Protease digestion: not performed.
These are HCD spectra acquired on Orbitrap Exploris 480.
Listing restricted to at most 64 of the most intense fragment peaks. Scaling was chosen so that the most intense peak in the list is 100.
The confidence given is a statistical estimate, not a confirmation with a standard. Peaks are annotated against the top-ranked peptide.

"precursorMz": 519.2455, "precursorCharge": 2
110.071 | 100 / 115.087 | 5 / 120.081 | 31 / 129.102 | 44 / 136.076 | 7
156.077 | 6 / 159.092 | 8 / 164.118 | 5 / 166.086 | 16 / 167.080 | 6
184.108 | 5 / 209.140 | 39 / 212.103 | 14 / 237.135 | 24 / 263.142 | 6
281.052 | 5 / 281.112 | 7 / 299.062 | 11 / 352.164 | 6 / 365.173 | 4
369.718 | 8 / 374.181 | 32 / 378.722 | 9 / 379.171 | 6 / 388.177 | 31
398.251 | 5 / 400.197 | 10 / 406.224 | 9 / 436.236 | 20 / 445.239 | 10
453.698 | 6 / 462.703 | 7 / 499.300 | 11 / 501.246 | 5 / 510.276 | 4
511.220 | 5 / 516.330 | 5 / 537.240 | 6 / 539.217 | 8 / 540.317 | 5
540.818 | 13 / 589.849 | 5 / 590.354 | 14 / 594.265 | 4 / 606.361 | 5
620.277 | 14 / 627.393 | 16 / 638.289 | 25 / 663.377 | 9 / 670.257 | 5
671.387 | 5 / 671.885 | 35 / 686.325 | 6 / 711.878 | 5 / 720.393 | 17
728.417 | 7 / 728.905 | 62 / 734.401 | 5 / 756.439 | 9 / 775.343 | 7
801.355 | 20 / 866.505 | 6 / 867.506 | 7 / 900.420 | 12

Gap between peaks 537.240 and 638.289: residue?
The gap equals 101.049 and corresponds to threonine (T), which has a residue mass of 101.048.

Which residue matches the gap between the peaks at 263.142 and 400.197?
Observed 137.055, residue mass 137.059, matched to histidine (H).

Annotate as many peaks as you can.
263.14 = y2+ +ML | 400.20 = y3+ +H | 501.25 = y4+ +T | 686.33 = y6+ +GQ | 801.36 = y7+ +D | 900.42 = y8+ +V | 237.14 = b2+ +HV | 352.16 = b3+ +D | 537.24 = b5+ +GQ | 638.29 = b6+ +T | 775.34 = b7+ +H | 388.18 = b7++ | 453.70 = b8++ +M | 620.28 = b6-H2O+ | 379.17 = b7-H2O++ | 209.14 = a2+ | 110.07 = H immonium

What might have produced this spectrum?
HVDGQTHML
Est. probability: 0.99
Looks chimeric with: RQITKEDF/2 at m/z 518.78, with 166.09 = y1+ | 281.11 = y2+ | 398.25 = b3+ | 499.30 = b4+ | 627.39 = b5+ | 756.44 = b6+